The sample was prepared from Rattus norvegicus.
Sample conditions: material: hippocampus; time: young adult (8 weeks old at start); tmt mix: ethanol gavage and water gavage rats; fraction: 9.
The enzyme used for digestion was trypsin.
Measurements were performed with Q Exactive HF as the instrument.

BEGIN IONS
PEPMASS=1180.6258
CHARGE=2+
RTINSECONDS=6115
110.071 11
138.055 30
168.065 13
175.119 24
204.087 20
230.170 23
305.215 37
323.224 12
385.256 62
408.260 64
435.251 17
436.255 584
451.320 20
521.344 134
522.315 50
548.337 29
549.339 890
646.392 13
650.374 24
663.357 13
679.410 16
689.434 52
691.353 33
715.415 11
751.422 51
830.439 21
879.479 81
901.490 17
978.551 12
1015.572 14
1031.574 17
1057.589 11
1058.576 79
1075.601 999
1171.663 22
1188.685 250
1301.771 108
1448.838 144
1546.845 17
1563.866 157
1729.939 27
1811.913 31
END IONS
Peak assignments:
- y1 +R, 175.119
- y3 +PI, 385.256
- y4 +H, 522.315
- y5 +Q, 650.374
- y6 +T, 751.422
- y7 +Q, 879.479
- y8 +V, 978.551
- y9 +P, 1075.601
- y10 +I, 1188.685
- y11 +L, 1301.771
- y12 +F, 1448.838
- y13 +D, 1563.866
- y15 +PC[Trioxidation], 1811.913
- b1 +[TMTpro]-M, 436.255
- b2 +I, 549.339
- b3 +P, 646.392
- y9-H2O, 1057.589
- y9-NH3, 1058.576
- y10-NH3, 1171.663
- y13-NH3, 1546.845
- a1, 408.260
- a2, 521.344
- internal PVQTQH, 691.353
- Imm-H, 110.071
- cleaved tag, 305.215
Possible identities:
1) [TMTpro]-MIPC[Trioxidation]DFLIPVQTQHPIR (0.90)
Modifications: a TMTpro tag on the N-terminus and trioxidation on C4; Elemental formula: C99[13C]7H171N25[15N]2O29S2; Matched intensity: 92%; Backbone bonds with an ion: 15 of 16; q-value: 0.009; From protein: Glucose-6-phosphate isomerase (Gpi, Q6P6V0); Residues: 401-417; Taxon: Rattus norvegicus; Stretches of unproven order: P15-I16